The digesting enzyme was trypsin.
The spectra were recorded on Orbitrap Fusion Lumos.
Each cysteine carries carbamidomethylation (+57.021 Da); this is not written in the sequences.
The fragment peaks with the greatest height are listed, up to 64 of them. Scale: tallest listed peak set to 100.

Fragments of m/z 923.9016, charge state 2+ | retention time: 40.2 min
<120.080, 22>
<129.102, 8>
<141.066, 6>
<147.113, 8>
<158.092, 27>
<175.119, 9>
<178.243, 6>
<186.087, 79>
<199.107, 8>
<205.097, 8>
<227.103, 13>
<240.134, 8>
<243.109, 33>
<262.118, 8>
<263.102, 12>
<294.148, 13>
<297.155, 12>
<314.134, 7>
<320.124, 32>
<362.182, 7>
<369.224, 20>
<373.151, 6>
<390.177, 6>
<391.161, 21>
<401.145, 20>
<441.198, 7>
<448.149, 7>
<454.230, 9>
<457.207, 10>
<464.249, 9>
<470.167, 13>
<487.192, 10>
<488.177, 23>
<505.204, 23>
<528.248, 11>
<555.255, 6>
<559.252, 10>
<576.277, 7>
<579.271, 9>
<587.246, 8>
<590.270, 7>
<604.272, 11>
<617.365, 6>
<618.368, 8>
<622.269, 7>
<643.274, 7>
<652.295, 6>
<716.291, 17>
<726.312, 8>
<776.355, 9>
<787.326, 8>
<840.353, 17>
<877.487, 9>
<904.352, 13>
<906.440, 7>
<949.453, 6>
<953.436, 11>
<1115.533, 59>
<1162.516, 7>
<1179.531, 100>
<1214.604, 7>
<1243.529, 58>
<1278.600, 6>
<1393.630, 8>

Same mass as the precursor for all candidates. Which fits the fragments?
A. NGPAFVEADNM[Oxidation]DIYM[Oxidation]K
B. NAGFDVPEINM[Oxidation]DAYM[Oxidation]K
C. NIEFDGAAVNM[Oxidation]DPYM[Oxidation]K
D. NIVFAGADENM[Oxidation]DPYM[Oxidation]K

B fits best.

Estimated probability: 99%
Annotated peaks:
imm(F)	120.080
y1-H2O	129.102
y1	147.113
a2	158.092
b2	186.087
b3	243.109
y2	294.148
internal GFD	320.124
a4	362.182
b4-NH3	373.151
b4	390.177
internal AGFD	391.161
internal DVPE	441.198
internal NM[Oxidation]DA	448.149
internal PEIN	454.230
y3	457.207
y4-CH4SO	464.249
b5-H2O	487.192
b5-NH3	488.177
b5	505.204
y4	528.248
a6	576.277
b6-NH3	587.246
y10-CH4SO++	590.270
b6	604.272
y10++	622.269
y5	643.274
internal PEINM[Oxidation]D	716.291
y6-CH4SO	726.312
y7-CH4SO	840.353
y7	904.352
y8-CH4SO	953.436
y10-CH4SO	1179.531
y10	1243.529
y11-CH4SO	1278.600
y12-CH4SO	1393.630